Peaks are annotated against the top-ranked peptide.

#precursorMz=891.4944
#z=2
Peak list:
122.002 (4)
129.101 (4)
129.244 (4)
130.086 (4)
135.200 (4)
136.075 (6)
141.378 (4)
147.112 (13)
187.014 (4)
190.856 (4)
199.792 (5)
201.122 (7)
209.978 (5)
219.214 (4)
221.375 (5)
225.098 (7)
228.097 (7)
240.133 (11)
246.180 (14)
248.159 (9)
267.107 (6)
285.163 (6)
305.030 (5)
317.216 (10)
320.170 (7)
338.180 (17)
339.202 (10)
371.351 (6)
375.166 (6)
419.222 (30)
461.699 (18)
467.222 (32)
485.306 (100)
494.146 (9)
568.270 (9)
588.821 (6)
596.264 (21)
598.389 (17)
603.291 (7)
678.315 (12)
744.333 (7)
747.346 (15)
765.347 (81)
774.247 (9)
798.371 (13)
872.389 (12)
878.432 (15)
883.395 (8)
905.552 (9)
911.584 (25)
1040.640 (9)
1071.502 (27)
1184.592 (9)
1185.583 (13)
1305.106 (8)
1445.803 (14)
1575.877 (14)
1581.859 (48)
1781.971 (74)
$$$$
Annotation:
m/z 129.101: y(1)-H2O+
m/z 130.086: y(1)-NH3+
m/z 147.112: y(1)+
m/z 201.122: b(2)+
m/z 225.098: internal SH
m/z 240.133: internal PAA
m/z 246.180: y(2)+
m/z 267.107: internal HE
m/z 317.216: y(3)+
m/z 320.170: b(3)-H2O+
m/z 338.180: b(3)+
m/z 339.202: internal PAAV
m/z 467.222: b(4)+
m/z 485.306: y(5)+
m/z 568.270: a(5)+
m/z 596.264: b(5)+
m/z 598.389: y(6)+
m/z 911.584: y(9)+
m/z 1071.502: b(9)+
m/z 1184.592: b(10)+
m/z 1581.859: y(14)+
m/z 1781.971: precursor+
Putative peptide: LSHEEFQTVILPAAVK [99%]
Mods: none | Calculated mass: 1780.9723 Da | Error: +1.1 ppm | Explained intensity: 54% | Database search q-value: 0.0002 | Stretches of unproven order: L1-S2, F6-Q7, T8-V9, P12-A13

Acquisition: Sample species: Arabidopsis thaliana. The sample: strain: Col-0; extract: anti-YFP co-immunoprecipitate. The protease here was trypsin. Measured on Q Exactive. Peaks come from MaxQuant's processed lists, in which most multiply charged fragments are given as 1+.